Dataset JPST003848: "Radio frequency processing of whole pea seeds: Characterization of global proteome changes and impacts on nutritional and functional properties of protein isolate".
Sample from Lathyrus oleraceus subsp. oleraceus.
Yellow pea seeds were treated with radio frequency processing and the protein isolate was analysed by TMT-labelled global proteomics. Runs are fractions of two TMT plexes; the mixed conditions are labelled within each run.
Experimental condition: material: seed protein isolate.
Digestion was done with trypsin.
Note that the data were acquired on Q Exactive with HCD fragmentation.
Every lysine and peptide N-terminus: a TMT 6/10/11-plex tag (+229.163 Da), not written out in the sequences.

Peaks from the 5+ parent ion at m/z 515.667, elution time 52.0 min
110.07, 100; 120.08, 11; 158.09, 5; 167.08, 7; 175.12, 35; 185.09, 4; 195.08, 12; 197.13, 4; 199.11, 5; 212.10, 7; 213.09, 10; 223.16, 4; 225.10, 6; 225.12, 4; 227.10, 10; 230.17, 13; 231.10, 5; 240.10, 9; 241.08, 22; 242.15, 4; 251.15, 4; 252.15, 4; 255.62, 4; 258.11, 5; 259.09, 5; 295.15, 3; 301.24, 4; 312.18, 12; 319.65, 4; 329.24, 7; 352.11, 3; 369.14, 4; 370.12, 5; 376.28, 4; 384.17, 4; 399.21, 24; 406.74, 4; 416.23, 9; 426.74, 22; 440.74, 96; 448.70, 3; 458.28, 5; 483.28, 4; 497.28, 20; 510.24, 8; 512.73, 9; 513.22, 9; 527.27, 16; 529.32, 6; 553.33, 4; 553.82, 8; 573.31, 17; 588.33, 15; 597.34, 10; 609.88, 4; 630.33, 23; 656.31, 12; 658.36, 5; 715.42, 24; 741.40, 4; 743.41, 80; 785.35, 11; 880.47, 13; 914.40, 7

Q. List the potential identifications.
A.
* VEDGLHIISPELQEEEQSHR, confident, 99%

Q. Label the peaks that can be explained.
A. y1+ +R 175.12; y2+ +H 312.18; y3+ +S 399.21; y4+ +Q 527.27; y5+ +E 656.31; y6+ +E 785.35; y7+ +E 914.40; b1+ +V 329.24; b2+ +E 458.28; b3+ +D 573.31; b4+ +G 630.33; b5+ +L 743.41; b6+ +H 880.47; b6++ 440.74; b7++ +I 497.28; b8++ +I 553.82; b9++ +S 597.34; y1-NH3+ 158.09; y2-NH3+ 295.15; y4-NH3+ 510.24; y4-NH3++ 255.62; y5-H2O++ 319.65; y6-H2O++ 384.17; y7-H2O++ 448.70; y8-H2O++ 512.73; y8-NH3++ 513.22; b9-H2O++ 588.33; a1+ 301.24; a5+ 715.42; internal SP-H2O 167.08; internal SP 185.09; internal PE-CO 199.11; internal LH-CO 223.16; internal SH 225.10; internal PE 227.10; internal EE-CO 231.10; internal QE-H2O 240.10; internal EE-H2O 241.08; internal LQ 242.15; internal LH 251.15; internal QE 258.11; internal EE 259.09; immonium H 110.07; whole tag 230.17

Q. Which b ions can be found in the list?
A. b1, b2, b3, b4, b5, b6, b7, b8 and b9.